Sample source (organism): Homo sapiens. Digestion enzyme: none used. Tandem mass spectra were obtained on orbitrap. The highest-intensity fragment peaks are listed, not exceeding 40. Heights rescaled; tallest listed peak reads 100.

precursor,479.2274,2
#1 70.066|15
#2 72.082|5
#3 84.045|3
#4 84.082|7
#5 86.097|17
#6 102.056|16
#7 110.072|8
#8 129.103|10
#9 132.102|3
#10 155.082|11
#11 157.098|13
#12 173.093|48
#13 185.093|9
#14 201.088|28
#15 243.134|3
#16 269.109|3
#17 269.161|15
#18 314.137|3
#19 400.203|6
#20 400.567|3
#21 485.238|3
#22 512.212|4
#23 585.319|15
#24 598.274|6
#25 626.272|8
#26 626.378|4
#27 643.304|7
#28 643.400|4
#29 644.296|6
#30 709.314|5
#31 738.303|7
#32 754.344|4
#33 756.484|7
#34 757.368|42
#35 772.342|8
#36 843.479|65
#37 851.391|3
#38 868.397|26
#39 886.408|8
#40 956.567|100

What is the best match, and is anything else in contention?
AEGDGKMHI
Match probability: 99%
Lower-ranked matches: none

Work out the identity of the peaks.
E-H2O immonium (84.045); K-NH3 immonium (84.082); L/I immonium (86.097); E immonium (102.056); H immonium (110.072); y1 (132.102); a2 (173.093); b2 (201.088); y2 (269.161); y3 (400.203); y5 (585.319); y7 (757.368); y8-H2O (868.397); y8 (886.408)

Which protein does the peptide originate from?
Metalloproteinase inhibitor 2 (TIMP2, P16035), residues 116 to 124.

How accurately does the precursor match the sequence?
Expected m/z 479.2266; deviation +1.8 ppm.

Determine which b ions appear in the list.
b2.

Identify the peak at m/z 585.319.
mz=585.319; ion=y5; description=the last 5 residues (GKMHI), charge 1+